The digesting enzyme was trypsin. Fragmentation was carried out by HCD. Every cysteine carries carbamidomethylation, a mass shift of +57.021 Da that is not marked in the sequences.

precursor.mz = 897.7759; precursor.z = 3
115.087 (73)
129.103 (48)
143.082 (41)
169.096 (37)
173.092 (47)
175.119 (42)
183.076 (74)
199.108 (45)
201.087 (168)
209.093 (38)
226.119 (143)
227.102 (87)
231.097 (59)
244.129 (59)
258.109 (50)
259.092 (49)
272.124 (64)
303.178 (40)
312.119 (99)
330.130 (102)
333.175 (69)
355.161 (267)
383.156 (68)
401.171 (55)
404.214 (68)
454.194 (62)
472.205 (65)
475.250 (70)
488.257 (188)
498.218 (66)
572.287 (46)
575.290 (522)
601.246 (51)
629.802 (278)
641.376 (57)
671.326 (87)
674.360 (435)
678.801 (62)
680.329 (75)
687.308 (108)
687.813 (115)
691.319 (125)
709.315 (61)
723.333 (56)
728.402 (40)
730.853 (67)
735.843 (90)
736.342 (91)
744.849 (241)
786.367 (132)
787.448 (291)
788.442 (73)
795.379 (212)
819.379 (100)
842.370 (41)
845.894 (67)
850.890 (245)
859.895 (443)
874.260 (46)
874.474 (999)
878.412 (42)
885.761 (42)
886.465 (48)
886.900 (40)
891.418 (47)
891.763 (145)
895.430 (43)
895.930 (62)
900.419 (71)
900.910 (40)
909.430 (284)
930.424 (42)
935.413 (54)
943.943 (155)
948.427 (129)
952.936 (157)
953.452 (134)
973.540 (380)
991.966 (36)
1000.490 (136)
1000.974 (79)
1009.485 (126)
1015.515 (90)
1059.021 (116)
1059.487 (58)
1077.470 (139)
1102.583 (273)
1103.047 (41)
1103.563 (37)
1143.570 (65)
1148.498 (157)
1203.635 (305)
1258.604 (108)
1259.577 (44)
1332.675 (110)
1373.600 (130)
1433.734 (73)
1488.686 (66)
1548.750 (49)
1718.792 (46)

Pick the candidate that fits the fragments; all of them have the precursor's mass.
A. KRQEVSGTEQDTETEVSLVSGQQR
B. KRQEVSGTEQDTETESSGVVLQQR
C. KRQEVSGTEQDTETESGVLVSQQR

Selected: A, KRQEVSGTEQDTETEVSLVSGQQR. Matched b and y ions stand at 31 for A, 22 for B and 22 for C.

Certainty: very strong
What each peak is: y(1) = 175.119 | VSG-H2O internal = 226.119 | TE internal = 231.097 | VSG internal = 244.129 | QE internal = 258.109 | y(2) = 303.178 | y(4) = 488.257 | b(10)++ = 572.287 | y(5) = 575.290 | b(11)++ = 629.802 | b(5) = 641.376 | b(12)-H2O++ = 671.326 | y(6) = 674.360 | b(12)++ = 680.329 | b(6) = 728.402 | b(13)-H2O++ = 735.843 | b(13)-NH3++ = 736.342 | b(13)++ = 744.849 | b(14)-H2O++ = 786.367 | y(7) = 787.448 | b(14)++ = 795.379 | b(15)-H2O++ = 850.890 | b(15)++ = 859.895 | y(8) = 874.474 | b(8) = 886.465 | prec-H2O+++ = 891.763 | b(16)-H2O++ = 900.419 | b(16)-NH3++ = 900.910 | b(16)++ = 909.430 | b(17)-H2O++ = 943.943 | b(17)++ = 952.936 | y(9) = 973.540 | b(18)-H2O++ = 1000.490 | b(18)-NH3++ = 1000.974 | b(18)++ = 1009.485 | b(9) = 1015.515 | b(19)++ = 1059.021 | y(10) = 1102.583 | b(10) = 1143.570 | y(11) = 1203.635 | b(11) = 1258.604 | y(12) = 1332.675 | y(13) = 1433.734 | b(13) = 1488.686 | y(14) = 1548.750 | b(15) = 1718.792